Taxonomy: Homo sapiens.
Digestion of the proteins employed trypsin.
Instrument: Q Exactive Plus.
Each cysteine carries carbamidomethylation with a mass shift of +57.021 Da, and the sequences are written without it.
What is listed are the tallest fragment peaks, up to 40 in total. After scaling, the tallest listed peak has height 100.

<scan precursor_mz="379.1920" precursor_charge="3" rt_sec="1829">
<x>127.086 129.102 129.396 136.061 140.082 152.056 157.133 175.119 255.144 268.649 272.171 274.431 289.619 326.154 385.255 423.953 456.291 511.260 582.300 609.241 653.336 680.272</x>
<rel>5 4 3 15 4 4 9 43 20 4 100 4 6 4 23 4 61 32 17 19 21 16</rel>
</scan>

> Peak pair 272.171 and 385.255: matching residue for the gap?
gap=113.084; residue=leucine or isoleucine (L/I); residue mass=113.084

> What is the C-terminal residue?
Arginine (R)

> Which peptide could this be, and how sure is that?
{"LRS(+79.97)DGAAIPR": 0.99}

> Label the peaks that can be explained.
175.119 is y1 | 272.171 is y2 | 385.255 is y3 | 456.291 is y4 | 609.241 is b5 | 680.272 is b6 | 255.144 is y2-NH3 | 127.086 is b2-NH3++ | 511.260 is b5-H3PO4 | 582.300 is b6-H3PO4 | 653.336 is b7-H3PO4

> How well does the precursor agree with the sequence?
The theoretical value, m/z 379.1922, yields a relative error of -0.4 ppm.

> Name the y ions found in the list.
y1, y2, y3 and y4.